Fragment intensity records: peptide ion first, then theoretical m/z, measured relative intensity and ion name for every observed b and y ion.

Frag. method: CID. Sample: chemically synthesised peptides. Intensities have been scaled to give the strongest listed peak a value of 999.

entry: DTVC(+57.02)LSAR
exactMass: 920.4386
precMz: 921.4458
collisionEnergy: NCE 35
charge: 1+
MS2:
- m/z: 316.150 Int.: 10 "b3"
- m/z: 333.188 Int.: 15 "y3"
- m/z: 446.272 Int.: 19 "y4"
- m/z: 476.181 Int.: 25 "b4"
- m/z: 589.265 Int.: 46 "b5"
- m/z: 606.303 Int.: 14 "y5"
- m/z: 676.297 Int.: 12 "b6"
- m/z: 705.371 Int.: 28 "y6"
- m/z: 747.334 Int.: 8 "b7"
- m/z: 806.419 Int.: 999 "y7"
//

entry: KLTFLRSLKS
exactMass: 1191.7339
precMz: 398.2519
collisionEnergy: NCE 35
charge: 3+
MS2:
- m/z: 106.050 Int.: 1 "y1"
- m/z: 172.121 Int.: 1 "b3++"
- m/z: 174.118 Int.: 1 "y3++"
- m/z: 234.145 Int.: 29 "y2"
- m/z: 242.186 Int.: 30 "b2"
- m/z: 295.685 Int.: 7 "y5++"
- m/z: 302.197 Int.: 3 "b5++"
- m/z: 343.234 Int.: 10 "b3"
- m/z: 347.229 Int.: 7 "y3"
- m/z: 352.227 Int.: 21 "y6++"
- m/z: 380.247 Int.: 230 "b6++"
- m/z: 423.763 Int.: 64 "b7++"
- m/z: 425.761 Int.: 55 "y7++"
- m/z: 434.261 Int.: 18 "y4"
- m/z: 476.285 Int.: 709 "y8++"
- m/z: 480.305 Int.: 187 "b8++"
- m/z: 490.302 Int.: 27 "b4"
- m/z: 532.827 Int.: 999 "y9++"
- m/z: 544.353 Int.: 375 "b9++"
- m/z: 590.362 Int.: 14 "y5"
- m/z: 603.386 Int.: 4 "b5"
- m/z: 703.446 Int.: 25 "y6"
- m/z: 759.488 Int.: 2 "b6"
- m/z: 846.520 Int.: 79 "b7"
- m/z: 850.515 Int.: 29 "y7"
- m/z: 951.562 Int.: 3 "y8"
- m/z: 959.604 Int.: 48 "b8"
//

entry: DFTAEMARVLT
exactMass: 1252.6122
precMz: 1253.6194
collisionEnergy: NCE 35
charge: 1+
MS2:
- m/z: 364.150 Int.: 2 "b3"
- m/z: 435.187 Int.: 2 "b4"
- m/z: 488.319 Int.: 7 "y4"
- m/z: 559.356 Int.: 10 "y5"
- m/z: 564.230 Int.: 15 "b5"
- m/z: 690.397 Int.: 115 "y6"
- m/z: 695.271 Int.: 20 "b6"
- m/z: 766.308 Int.: 22 "b7"
- m/z: 819.439 Int.: 12 "y7"
- m/z: 890.476 Int.: 22 "y8"
- m/z: 922.409 Int.: 141 "b8"
- m/z: 991.524 Int.: 47 "y9"
- m/z: 1021.477 Int.: 70 "b9"
- m/z: 1134.561 Int.: 215 "b10"
- m/z: 1138.593 Int.: 999 "y10"
//

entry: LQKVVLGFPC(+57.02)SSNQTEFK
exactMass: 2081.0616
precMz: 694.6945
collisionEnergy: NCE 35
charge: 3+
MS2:
- m/z: 212.116 Int.: 1 "y3++"
- m/z: 235.160 Int.: 4 "b4++"
- m/z: 242.150 Int.: 13 "b2"
- m/z: 294.181 Int.: 35 "y2"
- m/z: 341.237 Int.: 6 "b6++"
- m/z: 370.245 Int.: 10 "b3"
- m/z: 423.224 Int.: 26 "y3"
- m/z: 427.206 Int.: 3 "y7++"
- m/z: 443.281 Int.: 35 "b8++"
- m/z: 469.313 Int.: 6 "b4"
- m/z: 491.808 Int.: 23 "b9++"
- m/z: 524.271 Int.: 36 "y4"
- m/z: 550.737 Int.: 14 "y9++"
- m/z: 568.382 Int.: 56 "b5"
- m/z: 571.823 Int.: 22 "b10++"
- m/z: 599.264 Int.: 999 "y10++"
- m/z: 615.339 Int.: 40 "b11++"
- m/z: 652.330 Int.: 35 "y5"
- m/z: 658.855 Int.: 128 "b12++"
- m/z: 672.798 Int.: 310 "y11++"
- m/z: 681.466 Int.: 118 "b6"
- m/z: 701.309 Int.: 22 "y12++"
- m/z: 715.877 Int.: 11 "b13++"
- m/z: 738.487 Int.: 36 "b7"
- m/z: 757.851 Int.: 53 "y13++"
- m/z: 766.373 Int.: 35 "y6"
- m/z: 779.906 Int.: 12 "b14++"
- m/z: 807.385 Int.: 29 "y14++"
- m/z: 830.430 Int.: 25 "b15++"
- m/z: 853.405 Int.: 66 "y7"
- m/z: 856.919 Int.: 20 "y15++"
- m/z: 885.556 Int.: 376 "b8"
- m/z: 894.951 Int.: 84 "b16++"
- m/z: 920.967 Int.: 97 "y16++"
- m/z: 940.437 Int.: 128 "y8"
- m/z: 968.485 Int.: 35 "b17++"
- m/z: 982.608 Int.: 6 "b9"
- m/z: 984.996 Int.: 41 "y17++"
- m/z: 1100.468 Int.: 21 "y9"
- m/z: 1142.639 Int.: 10 "b10"
- m/z: 1197.521 Int.: 95 "y10"
- m/z: 1401.610 Int.: 1 "y12"
//

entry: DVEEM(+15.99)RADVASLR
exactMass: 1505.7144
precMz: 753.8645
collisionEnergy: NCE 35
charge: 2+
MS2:
- m/z: 215.103 Int.: 3 "b2"
- m/z: 288.203 Int.: 23 "y2"
- m/z: 344.145 Int.: 10 "b3"
- m/z: 366.206 Int.: 11 "y7++"
- m/z: 375.235 Int.: 32 "y3"
- m/z: 424.184 Int.: 12 "b7++"
- m/z: 444.257 Int.: 35 "y8++"
- m/z: 446.272 Int.: 78 "y4"
- m/z: 473.188 Int.: 11 "b4"
- m/z: 517.774 Int.: 245 "y9++"
- m/z: 531.232 Int.: 12 "b9++"
- m/z: 545.341 Int.: 999 "y5"
- m/z: 566.751 Int.: 15 "b10++"
- m/z: 582.296 Int.: 314 "y10++"
- m/z: 610.267 Int.: 16 "b11++"
- m/z: 620.223 Int.: 17 "b5"
- m/z: 646.817 Int.: 47 "y11++"
- m/z: 660.367 Int.: 67 "y6"
- m/z: 666.809 Int.: 24 "b12++"
- m/z: 696.351 Int.: 582 "y12++"
- m/z: 731.405 Int.: 235 "y7"
- m/z: 776.324 Int.: 19 "b6"
- m/z: 847.361 Int.: 72 "b7"
- m/z: 887.506 Int.: 19 "y8"
- m/z: 962.388 Int.: 605 "b8"
- m/z: 1034.541 Int.: 13 "y9"
- m/z: 1061.457 Int.: 41 "b9"
- m/z: 1132.494 Int.: 51 "b10"
- m/z: 1163.584 Int.: 1 "y10"
- m/z: 1219.526 Int.: 17 "b11"
- m/z: 1332.610 Int.: 54 "b12"
//